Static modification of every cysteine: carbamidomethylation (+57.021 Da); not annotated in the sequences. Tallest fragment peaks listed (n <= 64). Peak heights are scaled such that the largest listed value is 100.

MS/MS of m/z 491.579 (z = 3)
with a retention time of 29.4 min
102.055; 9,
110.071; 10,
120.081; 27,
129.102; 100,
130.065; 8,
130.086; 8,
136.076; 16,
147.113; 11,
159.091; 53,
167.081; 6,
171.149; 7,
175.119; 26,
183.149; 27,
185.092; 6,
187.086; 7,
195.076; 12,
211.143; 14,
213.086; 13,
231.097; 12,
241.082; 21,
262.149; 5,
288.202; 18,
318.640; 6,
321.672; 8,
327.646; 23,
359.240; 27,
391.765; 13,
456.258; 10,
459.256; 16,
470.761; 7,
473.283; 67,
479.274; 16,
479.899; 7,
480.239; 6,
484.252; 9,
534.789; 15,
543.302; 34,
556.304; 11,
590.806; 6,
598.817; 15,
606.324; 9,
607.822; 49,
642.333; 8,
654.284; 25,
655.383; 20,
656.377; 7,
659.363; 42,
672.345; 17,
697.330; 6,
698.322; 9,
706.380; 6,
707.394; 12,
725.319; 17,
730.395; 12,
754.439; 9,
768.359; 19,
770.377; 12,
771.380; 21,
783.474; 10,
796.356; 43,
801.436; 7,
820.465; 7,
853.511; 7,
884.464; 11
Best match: EEEQRAAWNALR
Estimated confidence: very high
PTMs: none
Elemental formula: C62H97N21O21
Theoretical neutral mass: 1471.7168 Da
Matched intensity: 53%
Bonds covered: 11 of 11
Order taken from the database: none
Peak identities:
102.055; 9 "a1",
110.071; 10 "n/a",
120.081; 27 "n/a",
129.102; 100 "n/a",
130.065; 8 "n/a",
130.086; 8 "n/a",
136.076; 16 "n/a",
147.113; 11 "n/a",
159.091; 53 "imm. W",
167.081; 6 "n/a",
171.149; 7 "n/a",
175.119; 26 "y1",
183.149; 27 "n/a",
185.092; 6 "n/a",
187.086; 7 "n/a",
195.076; 12 "n/a",
211.143; 14 "n/a",
213.086; 13 "n/a",
231.097; 12 "a2",
241.082; 21 "b2-H2O",
262.149; 5 "n/a",
288.202; 18 "y2",
318.640; 6 "n/a",
321.672; 8 "y5-NH3++",
327.646; 23 "b5-H2O++",
359.240; 27 "y3",
391.765; 13 "n/a",
456.258; 10 "y4-NH3",
459.256; 16 "n/a",
470.761; 7 "y8-NH3++",
473.283; 67 "y4",
479.274; 16 "y8++",
479.899; 7 "n/a",
480.239; 6 "n/a",
484.252; 9 "n/a",
534.789; 15 "y9-NH3++",
543.302; 34 "y9++",
556.304; 11 "n/a",
590.806; 6 "n/a",
598.817; 15 "y10-H2O++",
606.324; 9 "n/a",
607.822; 49 "y10++",
642.333; 8 "y5-NH3",
654.284; 25 "b5-H2O",
655.383; 20 "n/a",
656.377; 7 "n/a",
659.363; 42 "y5",
672.345; 17 "y11++",
697.330; 6 "n/a",
698.322; 9 "n/a",
706.380; 6 "n/a",
707.394; 12 "n/a",
725.319; 17 "b6-H2O",
730.395; 12 "y6",
754.439; 9 "n/a",
768.359; 19 "n/a",
770.377; 12 "n/a",
771.380; 21 "n/a",
783.474; 10 "n/a",
796.356; 43 "b7-H2O",
801.436; 7 "y7",
820.465; 7 "n/a",
853.511; 7 "n/a",
884.464; 11 "n/a"

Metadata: The sample: run type: standard. Peptides were fragmented with HCD. These are synthetic peptides, not a digest.